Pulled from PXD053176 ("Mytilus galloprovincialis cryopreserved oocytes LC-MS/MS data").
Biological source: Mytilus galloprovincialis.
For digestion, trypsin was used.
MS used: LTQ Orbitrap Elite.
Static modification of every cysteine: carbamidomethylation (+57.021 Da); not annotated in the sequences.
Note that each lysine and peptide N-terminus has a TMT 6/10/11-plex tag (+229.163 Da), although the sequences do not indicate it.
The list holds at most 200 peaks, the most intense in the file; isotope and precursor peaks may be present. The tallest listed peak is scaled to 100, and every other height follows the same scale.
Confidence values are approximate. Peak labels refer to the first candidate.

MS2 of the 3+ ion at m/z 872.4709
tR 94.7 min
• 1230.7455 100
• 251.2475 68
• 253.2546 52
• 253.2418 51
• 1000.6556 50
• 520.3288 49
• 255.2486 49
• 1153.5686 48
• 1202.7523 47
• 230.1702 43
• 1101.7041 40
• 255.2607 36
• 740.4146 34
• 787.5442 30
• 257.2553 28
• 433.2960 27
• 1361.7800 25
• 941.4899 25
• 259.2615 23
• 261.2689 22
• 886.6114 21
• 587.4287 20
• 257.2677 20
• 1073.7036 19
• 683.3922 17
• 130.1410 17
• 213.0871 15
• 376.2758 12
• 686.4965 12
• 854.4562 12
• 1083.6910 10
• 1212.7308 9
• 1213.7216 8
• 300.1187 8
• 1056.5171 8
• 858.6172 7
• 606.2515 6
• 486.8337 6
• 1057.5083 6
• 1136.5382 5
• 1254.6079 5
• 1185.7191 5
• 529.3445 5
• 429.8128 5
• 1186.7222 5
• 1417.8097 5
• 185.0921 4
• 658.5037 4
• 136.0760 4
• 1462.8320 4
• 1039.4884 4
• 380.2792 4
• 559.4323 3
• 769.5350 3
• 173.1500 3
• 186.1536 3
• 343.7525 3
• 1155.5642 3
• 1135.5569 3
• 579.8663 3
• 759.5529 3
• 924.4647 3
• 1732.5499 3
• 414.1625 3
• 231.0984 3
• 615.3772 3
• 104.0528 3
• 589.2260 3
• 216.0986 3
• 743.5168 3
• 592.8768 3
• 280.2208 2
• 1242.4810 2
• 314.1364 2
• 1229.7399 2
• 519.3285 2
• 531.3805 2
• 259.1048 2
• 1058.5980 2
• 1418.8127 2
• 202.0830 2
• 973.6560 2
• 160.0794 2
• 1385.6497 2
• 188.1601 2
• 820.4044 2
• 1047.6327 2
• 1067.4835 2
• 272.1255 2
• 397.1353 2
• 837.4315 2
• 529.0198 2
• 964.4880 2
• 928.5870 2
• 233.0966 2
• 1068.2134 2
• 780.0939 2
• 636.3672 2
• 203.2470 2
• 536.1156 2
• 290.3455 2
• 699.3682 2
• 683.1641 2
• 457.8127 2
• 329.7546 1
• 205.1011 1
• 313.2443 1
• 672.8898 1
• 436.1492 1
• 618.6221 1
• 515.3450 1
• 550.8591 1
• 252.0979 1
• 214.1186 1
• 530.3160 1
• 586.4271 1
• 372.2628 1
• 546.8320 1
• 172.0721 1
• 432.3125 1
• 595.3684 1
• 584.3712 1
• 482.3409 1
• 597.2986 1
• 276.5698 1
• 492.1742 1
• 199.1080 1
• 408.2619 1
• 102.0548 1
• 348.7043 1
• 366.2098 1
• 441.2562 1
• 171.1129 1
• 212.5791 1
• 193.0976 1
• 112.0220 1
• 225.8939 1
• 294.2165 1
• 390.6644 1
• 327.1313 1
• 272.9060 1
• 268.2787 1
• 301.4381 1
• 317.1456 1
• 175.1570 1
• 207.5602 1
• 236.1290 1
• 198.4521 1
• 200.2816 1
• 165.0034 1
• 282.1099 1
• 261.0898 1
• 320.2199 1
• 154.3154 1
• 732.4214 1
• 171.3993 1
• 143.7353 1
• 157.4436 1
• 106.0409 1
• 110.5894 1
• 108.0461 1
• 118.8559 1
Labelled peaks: 376.2758 y1 | 433.2960 y2 | 520.3288 y3 | 683.3922 y4 | 740.4146 y5 | 854.4562 y6 | 941.4899 y7 | 1056.5171 y8 | 1153.5686 y9 | 1254.6079 y10 | 1385.6497 y11 | 587.4287 b1 | 294.2165 b1^2 | 686.4965 b2 | 343.7525 b2^2 | 787.5442 b3 | 886.6114 b4 | 1000.6556 b5 | 1101.7041 b6 | 1230.7455 b7 | 1361.7800 b8 | 1462.8320 b9 | 837.4315 y6-NH3 | 924.4647 y7-NH3 | 1039.4884 y8-NH3 | 1135.5569 y9-H2O | 1136.5382 y9-NH3 | 769.5350 b3-H2O | 1083.6910 b6-H2O | 1212.7308 b7-H2O | 672.8898 b8-NH3^2 | 559.4323 a1 | 658.5037 a2 | 759.5529 a3 | 858.6172 a4 | 1073.7036 a6 | 1202.7523 a7 | 171.1129 internal TP-CO | 172.0721 internal NG | 185.0921 internal PD-CO | 199.1080 internal TP | 202.0830 internal SN | 205.1011 internal MT-CO | 213.0871 internal PD | 214.1186 internal VN | 216.0986 internal NT | 231.0984 internal TE | 233.0966 internal MT | 259.1048 internal SNG | 261.0898 internal EM | 282.1099 internal PDS-H2O | 300.1187 internal PDS | 314.1364 internal TPD | 414.1625 internal PDSN | 102.0548 immonium E | 104.0528 immonium M | 136.0760 immonium Y | 230.1702 intact tag | 130.1410 reporter
Proposed sequence: KVTVNTEMTPDSNGYSGK, probability 0.99
Mods: only the fixed ones
Formula: C104[13C]12H190N25[15N]3O37S
Calculated mass: 2614.3881 Da
Precursor mass error: +1.1 ppm
Share of listed intensity explained: 59%
Bond coverage: 17 of 17
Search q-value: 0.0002
Protein match: VWFD domain-containing protein (MGAL_10B075027, A0A8B6DL53)
Stretches of unproven order: none